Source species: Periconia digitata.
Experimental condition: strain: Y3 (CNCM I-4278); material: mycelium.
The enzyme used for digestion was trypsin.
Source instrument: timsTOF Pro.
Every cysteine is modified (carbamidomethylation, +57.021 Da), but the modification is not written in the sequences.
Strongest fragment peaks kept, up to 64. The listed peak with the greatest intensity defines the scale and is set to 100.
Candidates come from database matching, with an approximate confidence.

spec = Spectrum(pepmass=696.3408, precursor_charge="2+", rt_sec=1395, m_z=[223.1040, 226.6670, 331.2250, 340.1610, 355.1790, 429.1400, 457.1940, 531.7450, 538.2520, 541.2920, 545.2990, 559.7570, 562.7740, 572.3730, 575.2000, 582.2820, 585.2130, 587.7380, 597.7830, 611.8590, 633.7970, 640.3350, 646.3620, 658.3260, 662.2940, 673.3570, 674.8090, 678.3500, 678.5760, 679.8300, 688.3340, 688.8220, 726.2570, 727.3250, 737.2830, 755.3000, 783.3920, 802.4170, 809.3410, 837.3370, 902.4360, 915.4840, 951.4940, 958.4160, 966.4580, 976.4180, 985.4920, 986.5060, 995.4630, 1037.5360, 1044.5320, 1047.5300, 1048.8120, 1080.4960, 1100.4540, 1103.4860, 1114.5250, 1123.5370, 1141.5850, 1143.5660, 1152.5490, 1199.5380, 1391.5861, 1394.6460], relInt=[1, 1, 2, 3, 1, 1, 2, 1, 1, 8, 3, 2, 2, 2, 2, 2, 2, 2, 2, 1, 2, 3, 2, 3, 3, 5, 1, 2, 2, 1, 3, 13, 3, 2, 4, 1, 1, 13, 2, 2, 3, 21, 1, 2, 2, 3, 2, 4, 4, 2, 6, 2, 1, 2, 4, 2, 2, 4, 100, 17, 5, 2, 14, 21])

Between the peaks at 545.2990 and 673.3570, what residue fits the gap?
Measured gap 128.0580 versus residue mass 128.0586: a match to glutamine (Q).

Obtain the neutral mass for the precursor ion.
Using (m/z − 1.00728) × 2, the mass is 1390.667 Da.

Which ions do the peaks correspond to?
ion	m/z
a2	223.1040
y5	545.2990
y10-17^2	562.7740
y6	673.3570
y7	802.4170
y8	915.4840
b8-18	958.4160
b8	976.4180
y9	1044.5320
y10	1141.5850
b11-18	1199.5380

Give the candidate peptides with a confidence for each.
SYPELEQEGLAR
Reliability: 99%
Could also be: none